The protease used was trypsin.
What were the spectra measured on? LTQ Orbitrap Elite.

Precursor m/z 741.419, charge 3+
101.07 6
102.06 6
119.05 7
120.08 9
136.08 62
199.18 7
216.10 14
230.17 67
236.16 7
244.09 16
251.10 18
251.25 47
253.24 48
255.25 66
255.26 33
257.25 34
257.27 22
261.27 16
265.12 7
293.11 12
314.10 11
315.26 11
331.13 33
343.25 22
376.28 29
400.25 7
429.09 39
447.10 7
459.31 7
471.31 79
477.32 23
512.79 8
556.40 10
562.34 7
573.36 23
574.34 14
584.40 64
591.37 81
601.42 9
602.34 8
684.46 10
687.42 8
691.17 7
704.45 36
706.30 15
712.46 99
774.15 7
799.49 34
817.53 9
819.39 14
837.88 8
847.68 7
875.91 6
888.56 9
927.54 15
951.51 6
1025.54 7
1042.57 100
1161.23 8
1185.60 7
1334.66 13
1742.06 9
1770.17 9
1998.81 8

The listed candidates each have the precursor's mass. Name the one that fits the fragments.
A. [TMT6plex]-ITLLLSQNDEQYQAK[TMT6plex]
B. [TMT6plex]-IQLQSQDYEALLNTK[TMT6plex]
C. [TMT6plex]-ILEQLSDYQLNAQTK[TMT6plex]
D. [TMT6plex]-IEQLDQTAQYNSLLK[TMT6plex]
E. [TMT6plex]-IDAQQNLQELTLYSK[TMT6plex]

It is B, [TMT6plex]-IQLQSQDYEALLNTK[TMT6plex].

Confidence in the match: very strong
Explained peaks: 376.28 (y1), 477.32 (y2), 591.37 (y3), 704.45 (y4), 817.53 (y5), 888.56 (y6), 343.25 (b1), 471.31 (b2), 584.40 (b3), 712.46 (b4), 799.49 (b5), 927.54 (b6), 1042.57 (b7), 459.31 (y2-H2O), 573.36 (y3-H2O), 574.34 (y3-NH3), 687.42 (y4-NH3), 1025.54 (b7-NH3), 315.26 (a1), 556.40 (a3), 684.46 (a4), 216.10 (int(QS)), 244.09 (int(QD)), 265.12 (int(YE-CO)), 293.11 (int(YE)), 331.13 (int(SQD)), 101.07 (imm(Q)), 102.06 (imm(E)), 136.08 (imm(Y)), 230.17 (cleaved tag)